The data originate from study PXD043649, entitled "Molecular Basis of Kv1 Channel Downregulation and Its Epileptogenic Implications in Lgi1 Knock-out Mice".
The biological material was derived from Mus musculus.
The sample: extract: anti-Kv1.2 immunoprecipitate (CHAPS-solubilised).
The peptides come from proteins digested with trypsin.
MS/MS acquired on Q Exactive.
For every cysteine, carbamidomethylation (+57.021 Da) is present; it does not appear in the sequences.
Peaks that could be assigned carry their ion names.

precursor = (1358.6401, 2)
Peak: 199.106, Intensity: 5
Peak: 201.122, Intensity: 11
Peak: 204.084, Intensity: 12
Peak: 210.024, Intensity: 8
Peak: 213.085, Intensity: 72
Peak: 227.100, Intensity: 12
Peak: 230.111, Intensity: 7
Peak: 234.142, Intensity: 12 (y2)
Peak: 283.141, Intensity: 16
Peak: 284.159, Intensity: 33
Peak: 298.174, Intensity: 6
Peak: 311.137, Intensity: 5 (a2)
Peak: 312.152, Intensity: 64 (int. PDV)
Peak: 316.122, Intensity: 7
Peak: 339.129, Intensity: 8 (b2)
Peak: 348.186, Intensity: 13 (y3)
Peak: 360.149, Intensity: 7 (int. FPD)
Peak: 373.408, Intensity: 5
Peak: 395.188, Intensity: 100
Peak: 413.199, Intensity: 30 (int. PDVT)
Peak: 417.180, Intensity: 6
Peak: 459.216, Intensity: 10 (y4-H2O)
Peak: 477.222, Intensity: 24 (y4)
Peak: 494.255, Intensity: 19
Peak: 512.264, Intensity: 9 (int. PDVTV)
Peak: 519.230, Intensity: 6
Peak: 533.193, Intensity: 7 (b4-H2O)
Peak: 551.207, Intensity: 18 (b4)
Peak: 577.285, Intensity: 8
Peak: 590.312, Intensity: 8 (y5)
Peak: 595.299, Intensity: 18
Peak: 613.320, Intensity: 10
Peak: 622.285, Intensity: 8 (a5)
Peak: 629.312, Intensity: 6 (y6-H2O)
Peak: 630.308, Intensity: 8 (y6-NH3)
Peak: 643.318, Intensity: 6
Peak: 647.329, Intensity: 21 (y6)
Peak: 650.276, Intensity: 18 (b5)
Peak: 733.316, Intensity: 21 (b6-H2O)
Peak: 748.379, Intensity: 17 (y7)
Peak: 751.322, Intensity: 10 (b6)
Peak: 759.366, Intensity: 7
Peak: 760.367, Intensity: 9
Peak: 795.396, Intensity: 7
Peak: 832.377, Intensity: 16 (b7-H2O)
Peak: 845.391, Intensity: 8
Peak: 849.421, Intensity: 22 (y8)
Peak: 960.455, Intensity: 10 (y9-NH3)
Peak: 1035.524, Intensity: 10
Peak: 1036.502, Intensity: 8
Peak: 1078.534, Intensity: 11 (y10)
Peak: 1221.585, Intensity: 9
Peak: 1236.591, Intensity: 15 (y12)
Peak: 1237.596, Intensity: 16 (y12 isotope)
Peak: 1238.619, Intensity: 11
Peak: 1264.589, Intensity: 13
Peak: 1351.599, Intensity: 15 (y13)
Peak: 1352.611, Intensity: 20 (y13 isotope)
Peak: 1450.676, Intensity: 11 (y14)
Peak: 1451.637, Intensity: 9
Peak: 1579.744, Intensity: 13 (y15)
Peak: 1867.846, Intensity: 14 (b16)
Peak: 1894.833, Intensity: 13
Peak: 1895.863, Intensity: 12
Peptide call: (fo)-YFPDVTVTWEVDGTTQTTGIENSK, 0.85
Modifications: formylation on the N-terminus
Molecular formula: C120H178N28O44
Calculated mass: 2715.2552 Da
Precursor error: +3.9 ppm
Matched intensity: 50%